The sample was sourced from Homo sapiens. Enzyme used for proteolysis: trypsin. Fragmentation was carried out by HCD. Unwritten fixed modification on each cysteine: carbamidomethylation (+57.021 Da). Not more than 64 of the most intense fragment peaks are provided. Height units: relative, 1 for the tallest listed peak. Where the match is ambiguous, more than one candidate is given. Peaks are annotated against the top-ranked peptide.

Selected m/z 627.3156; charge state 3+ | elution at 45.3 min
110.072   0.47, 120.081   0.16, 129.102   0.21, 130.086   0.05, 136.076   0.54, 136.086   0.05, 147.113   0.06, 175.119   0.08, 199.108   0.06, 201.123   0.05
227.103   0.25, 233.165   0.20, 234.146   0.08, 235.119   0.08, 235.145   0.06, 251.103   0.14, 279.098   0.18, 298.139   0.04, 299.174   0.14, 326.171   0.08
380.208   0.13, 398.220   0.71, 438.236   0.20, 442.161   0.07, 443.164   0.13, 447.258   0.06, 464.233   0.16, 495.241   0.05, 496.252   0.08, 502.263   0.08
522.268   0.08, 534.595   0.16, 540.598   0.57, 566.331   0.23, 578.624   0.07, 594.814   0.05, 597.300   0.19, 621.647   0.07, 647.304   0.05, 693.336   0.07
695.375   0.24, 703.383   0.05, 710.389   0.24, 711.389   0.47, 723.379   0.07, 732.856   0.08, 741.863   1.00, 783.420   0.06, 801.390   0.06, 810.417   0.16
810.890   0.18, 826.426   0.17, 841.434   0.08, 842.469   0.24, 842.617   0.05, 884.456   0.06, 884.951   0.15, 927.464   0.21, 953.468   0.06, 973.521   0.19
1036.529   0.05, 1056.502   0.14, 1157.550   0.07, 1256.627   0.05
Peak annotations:
| m/z | ion |
|---|---|
| 110.072 | immonium H |
| 120.081 | immonium F |
| 129.102 | y1-H2O |
| 130.086 | y1-NH3 |
| 147.113 | y1 |
| 199.108 | int(PE-CO) |
| 201.123 | int(VT) |
| 227.103 | int(PE) |
| 233.165 | a2 |
| 234.146 | y2 |
| 235.119 | int(HP) |
| 326.171 | int(PEV) |
| 380.208 | b3-H2O |
| 398.220 | b3 |
| 438.236 | y4 |
| 464.233 | y8++ |
| 540.598 | y14+++ |
| 566.331 | y5 |
| 693.336 | y12++ |
| 695.375 | y6 |
| 723.379 | b6 |
| 732.856 | y13-H2O++ |
| 741.863 | y13++ |
| 801.390 | y14-H2O++ |
| 927.464 | y8 |
| 953.468 | b8 |
| 1056.502 | y9 |
| 1157.550 | y10 |
| 1256.627 | y11 |
Assignment: FLHPEVTETMEKGFSK [very high]
Modified residues: none
Chemical formula: C85H130N20O26S
Error: +3.4 ppm
Matched intensity: 56%
Bonds covered: 12 of 15
Protein: Ubiquitin-like protein 4A (UBL4A, P11441)
Protein's organism: Homo sapiens
Neutral mass: 1878.925 Da
Stretches of unproven order: F1-L2, T9-M10, G13-F14